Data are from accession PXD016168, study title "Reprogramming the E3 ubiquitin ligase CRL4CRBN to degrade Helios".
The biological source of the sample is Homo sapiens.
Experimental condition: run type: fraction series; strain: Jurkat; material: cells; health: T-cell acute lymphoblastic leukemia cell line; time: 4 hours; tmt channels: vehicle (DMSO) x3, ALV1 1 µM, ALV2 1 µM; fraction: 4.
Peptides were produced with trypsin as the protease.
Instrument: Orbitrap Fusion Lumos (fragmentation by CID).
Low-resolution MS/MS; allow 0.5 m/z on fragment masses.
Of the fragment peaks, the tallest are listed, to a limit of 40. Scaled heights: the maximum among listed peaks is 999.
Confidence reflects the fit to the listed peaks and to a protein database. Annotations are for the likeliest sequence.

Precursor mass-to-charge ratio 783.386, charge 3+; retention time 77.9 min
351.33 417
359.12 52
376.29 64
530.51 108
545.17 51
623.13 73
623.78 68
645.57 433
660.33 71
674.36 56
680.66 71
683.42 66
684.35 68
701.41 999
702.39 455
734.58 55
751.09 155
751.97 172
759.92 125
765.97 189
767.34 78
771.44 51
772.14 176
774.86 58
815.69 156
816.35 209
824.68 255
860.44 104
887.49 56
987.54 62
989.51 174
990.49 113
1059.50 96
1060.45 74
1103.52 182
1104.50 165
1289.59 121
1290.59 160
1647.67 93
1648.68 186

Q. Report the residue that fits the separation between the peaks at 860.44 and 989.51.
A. The interval measures 129.07 and matches glutamate (E), residue mass 129.04.

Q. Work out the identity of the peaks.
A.
y4: 701.41
y4 M+1: 702.39
b9++: 645.57
y4++: 351.33
b13++: 824.68
b8: 1103.52
b7: 989.51
b12-H2O++: 751.09
b12++: 759.92
b9: 1289.59
b7 M+1: 990.49
y8++: 530.51
b6: 860.44
y8: 1059.50
b13: 1647.67
y8 M+1: 1060.45
y9++: 623.13
b4: 660.33
y10++: 680.66
y4-NH3: 684.35
y4-H2O: 683.42
y1: 376.29
y6: 887.49

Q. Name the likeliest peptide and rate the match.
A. (tmt)-SLTEEAENWGDGEPNNK(tmt) (very strong)